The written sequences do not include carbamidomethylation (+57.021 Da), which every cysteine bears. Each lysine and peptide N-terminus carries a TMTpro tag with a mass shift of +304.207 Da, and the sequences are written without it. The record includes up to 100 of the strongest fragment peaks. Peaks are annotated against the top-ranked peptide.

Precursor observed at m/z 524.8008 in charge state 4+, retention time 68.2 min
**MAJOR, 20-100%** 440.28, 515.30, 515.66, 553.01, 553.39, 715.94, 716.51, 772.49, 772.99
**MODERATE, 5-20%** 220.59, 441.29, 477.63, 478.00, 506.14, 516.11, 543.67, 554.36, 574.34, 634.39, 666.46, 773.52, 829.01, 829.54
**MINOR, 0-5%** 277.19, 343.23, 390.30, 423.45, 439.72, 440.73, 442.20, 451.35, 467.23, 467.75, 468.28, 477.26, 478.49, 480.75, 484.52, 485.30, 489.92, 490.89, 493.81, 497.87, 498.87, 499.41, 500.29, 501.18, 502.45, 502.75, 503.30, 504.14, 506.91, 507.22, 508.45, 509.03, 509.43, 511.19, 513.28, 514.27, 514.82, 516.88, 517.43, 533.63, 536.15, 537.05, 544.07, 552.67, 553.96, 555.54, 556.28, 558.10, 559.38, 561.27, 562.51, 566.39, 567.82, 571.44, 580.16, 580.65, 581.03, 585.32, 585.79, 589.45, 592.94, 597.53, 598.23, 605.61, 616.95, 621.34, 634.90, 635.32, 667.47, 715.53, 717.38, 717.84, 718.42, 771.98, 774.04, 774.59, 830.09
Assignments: 343.23 [y3], 440.28 [y4], 553.39 [y5], 666.46 [y6], 829.54 [y7], 634.39 [b9 2+], 715.94 [b10 2+], 477.63 [b10 3+], 772.49 [b11 2+], 515.66 [b11 3+], 829.01 [b12 2+], 553.01 [b12 3+], 667.47 [y6 iso1]
Putative peptide: GVAMHRPDVYLLPPAR (confident)
Elemental formula: C89[13C]7H155N25[15N]2O23S | Backbone bonds with an ion: 5 of 15 | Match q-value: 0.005 | Order not shown by the fragments: G1-V9, P14-R16

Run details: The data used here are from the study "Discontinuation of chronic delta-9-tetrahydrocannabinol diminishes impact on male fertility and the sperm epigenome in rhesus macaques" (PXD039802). Sample: Macaca mulatta. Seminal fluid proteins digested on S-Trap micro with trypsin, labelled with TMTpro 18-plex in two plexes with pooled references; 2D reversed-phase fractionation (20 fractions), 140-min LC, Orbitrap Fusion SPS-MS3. Digestion: trypsin. Data were collected on Orbitrap Fusion. The fragment scans are low resolution (about ±0.5 m/z).